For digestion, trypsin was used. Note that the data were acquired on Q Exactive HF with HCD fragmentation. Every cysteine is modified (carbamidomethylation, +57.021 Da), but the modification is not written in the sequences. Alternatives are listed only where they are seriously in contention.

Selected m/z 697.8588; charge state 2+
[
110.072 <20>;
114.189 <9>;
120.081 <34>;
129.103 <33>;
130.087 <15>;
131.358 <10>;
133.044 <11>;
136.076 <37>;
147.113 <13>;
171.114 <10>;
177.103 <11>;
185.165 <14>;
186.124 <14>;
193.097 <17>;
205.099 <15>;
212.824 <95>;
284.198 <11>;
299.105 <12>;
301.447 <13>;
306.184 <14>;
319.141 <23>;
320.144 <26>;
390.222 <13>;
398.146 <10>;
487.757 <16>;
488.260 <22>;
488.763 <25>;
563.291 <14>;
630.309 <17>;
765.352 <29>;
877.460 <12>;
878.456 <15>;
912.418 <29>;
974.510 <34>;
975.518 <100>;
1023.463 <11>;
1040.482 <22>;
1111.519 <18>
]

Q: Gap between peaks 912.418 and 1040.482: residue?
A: The residue mass of glutamine (Q) is 128.059, which matches the gap of 128.064.

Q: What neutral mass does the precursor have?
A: Applying (m/z − 1.00728) × 2 yields 1393.703 Da.

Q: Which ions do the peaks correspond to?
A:
120.081 → imm F
136.076 → imm Y
171.114 → b(2)
284.198 → b(3)
563.291 → y(4)
765.352 → y(6)
912.418 → y(7)
1023.463 → y(8)-NH3
1040.482 → y(8)
1111.519 → y(9)

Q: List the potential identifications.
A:
1. LGLAQFSDRPYQ	very strong

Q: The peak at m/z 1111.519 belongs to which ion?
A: The annotation at m/z 1111.519 is y(9), which stands for the last 9 residues (AQFSDRPYQ), charge 1+.

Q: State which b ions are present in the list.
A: b2 and b3.

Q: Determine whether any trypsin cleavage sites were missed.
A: Missed sites: 0.

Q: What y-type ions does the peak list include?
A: y4, y6, y7, y8 and y9.